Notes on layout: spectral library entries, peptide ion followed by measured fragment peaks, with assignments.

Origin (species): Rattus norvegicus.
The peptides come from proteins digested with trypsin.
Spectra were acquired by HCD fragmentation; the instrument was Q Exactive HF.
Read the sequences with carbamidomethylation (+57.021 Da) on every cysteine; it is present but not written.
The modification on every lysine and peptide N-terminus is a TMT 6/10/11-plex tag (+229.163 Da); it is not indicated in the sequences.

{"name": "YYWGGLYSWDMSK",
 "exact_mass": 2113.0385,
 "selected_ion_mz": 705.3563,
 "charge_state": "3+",
 "mz": [1143.597,1132.571,1083.673,1072.630,1030.513,1029.511,982.492,970.590,969.575,964.454,959.539,958.543,941.513,929.464,928.461,899.550,898.548,895.455,885.603,859.477,856.420,828.416,827.413,788.488,784.524,783.524,746.397,727.368,726.366,709.375,684.453,655.328,641.420,617.383,594.350,593.364,592.863,592.361,571.367,527.270,515.760,485.799,475.342,473.330,463.309,450.279,449.777,442.323,440.238,392.764,392.263,376.276,343.259,328.189,303.178,294.182,286.141,230.171,215.103,185.092,175.121,159.092,136.076,120.081],
 "intensity": [14,12,16,14,100,61,12,97,71,13,14,13,14,63,44,87,62,12,13,15,45,54,41,22,24,19,15,42,39,49,98,28,29,26,43,22,20,17,73,30,14,17,13,39,50,18,15,17,17,34,30,50,24,16,19,14,13,44,48,21,22,42,62,69],
 "label": ["","b7","","","","","y6","","","","","","","","","","","y5","","","b5","","","","","","","","","y4","","","","","y3","","","","","","","","","","y2","","","","","","","y1","","","","","","whole tag","","","","imm. W","imm. Y",""]}
Match confidence: confident, 99%